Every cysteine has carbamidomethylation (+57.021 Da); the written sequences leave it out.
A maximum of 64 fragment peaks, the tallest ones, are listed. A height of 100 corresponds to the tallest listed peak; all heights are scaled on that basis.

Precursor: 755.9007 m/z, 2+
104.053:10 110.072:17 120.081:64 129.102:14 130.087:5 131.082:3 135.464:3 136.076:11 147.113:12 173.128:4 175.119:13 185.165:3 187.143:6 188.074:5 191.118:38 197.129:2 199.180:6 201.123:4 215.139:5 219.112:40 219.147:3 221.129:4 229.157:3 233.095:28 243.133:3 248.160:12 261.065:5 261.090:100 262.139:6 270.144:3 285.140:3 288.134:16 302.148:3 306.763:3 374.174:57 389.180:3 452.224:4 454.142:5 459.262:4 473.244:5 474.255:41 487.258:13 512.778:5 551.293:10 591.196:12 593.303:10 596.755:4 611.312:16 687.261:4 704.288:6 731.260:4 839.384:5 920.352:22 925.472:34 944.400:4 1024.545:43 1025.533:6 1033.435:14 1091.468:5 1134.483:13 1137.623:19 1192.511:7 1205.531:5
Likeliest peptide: MELIVSQVHPETK (almost certain)
Molecular formula: C66H111N17O21S | Monoisotopic mass: 1509.7861 Da | Precursor error: +0.5 ppm | Matched intensity: 54% | Bond coverage: 8 of 12 | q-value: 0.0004 | Species: Homo sapiens | Precursor neutral mass: 1509.787 Da | Peptide ends: one end was not made by the enzyme
Peaks accounted for: 147.113: y(1); 248.160: y(2); 474.255: y(4); 611.312: y(5); 925.472: y(8); 1024.545: y(9); 512.778: y(9)^2; 1137.623: y(10); 261.090: b(2); 374.174: b(3); 487.258: b(4); 129.102: y(1)-H2O; 130.087: y(1)-NH3; 593.303: y(5)-H2O; 233.095: a(2); 459.262: a(4); 215.139: EL-CO internal; 243.133: EL internal; 452.224: SQVH internal; 104.053: immonium M; 110.072: immonium H

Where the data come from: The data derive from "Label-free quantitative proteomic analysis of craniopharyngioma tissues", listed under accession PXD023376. Sample: Homo sapiens. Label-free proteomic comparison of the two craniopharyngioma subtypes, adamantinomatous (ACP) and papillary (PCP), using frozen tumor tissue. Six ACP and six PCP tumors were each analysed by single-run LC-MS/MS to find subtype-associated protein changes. Sample conditions: material: tumor tissue; clinical group: adamantinomatous craniopharyngioma. The proteins underwent trypsin digestion. Precursors were fragmented using HCD; instrument: Q Exactive Plus.